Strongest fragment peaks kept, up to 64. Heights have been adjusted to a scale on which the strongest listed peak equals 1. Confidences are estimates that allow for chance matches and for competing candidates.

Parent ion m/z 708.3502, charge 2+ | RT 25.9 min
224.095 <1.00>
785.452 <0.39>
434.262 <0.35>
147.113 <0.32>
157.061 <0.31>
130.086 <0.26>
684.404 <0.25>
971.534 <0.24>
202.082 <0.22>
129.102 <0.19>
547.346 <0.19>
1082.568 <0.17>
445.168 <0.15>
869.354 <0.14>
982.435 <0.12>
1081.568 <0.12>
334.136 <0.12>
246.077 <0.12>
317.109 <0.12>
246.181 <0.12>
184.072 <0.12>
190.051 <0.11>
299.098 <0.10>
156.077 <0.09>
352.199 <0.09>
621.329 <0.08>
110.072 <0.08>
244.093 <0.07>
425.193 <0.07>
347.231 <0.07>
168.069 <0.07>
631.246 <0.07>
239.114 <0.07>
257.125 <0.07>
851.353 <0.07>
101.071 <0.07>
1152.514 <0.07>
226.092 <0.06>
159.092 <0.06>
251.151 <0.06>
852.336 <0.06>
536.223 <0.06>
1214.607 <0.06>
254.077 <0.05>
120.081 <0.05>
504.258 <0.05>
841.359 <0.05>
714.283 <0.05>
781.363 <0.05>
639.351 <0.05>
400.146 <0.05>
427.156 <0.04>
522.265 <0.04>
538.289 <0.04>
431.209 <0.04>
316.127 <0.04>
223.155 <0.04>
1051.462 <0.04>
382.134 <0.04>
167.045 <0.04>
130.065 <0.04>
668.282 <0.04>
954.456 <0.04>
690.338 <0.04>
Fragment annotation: 147.11 is y1 | 246.18 is y2 | 347.23 is y3 | 434.26 is y4 | 547.35 is y5 | 684.40 is y6 | 785.45 is y7 | 971.53 is y8 | 1214.61 is y10 | 202.08 is b2 | 317.11 is b3 | 445.17 is b4 | 631.25 is b5 | 869.35 is b7 | 982.44 is b8 | 129.10 is y1-18 | 130.09 is y1-17 | 1082.57 is y9-17 | 184.07 is b2-18 | 299.10 is b3-18 | 427.16 is b4-18 | 714.28 is b6-18 | 1051.46 is b9-18 | 1152.51 is b10-18 | 841.36 is a7 | 223.16 is HI-28 internal | 239.11 is TH internal | 244.09 is DQ internal | 251.15 is HI internal | 352.20 is THI internal | 425.19 is WTH internal | 101.07 is immonium Q | 110.07 is immonium H | 159.09 is immonium W
Suggested sequence: (cam)-GSDQWTHISTVK
Probability correct: 0.70
Close rivals: something else (0.30)
Neutral mass: 1414.686 Da

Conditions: The sample material stems from Mus musculus. Conditions of this sample: strain: C57BL/6; material: knee joint cartilage; health: osteoarthritis (anterior cruciate ligament transection). Cleaved with trypsin. Mass spectrometer: Q Exactive HF.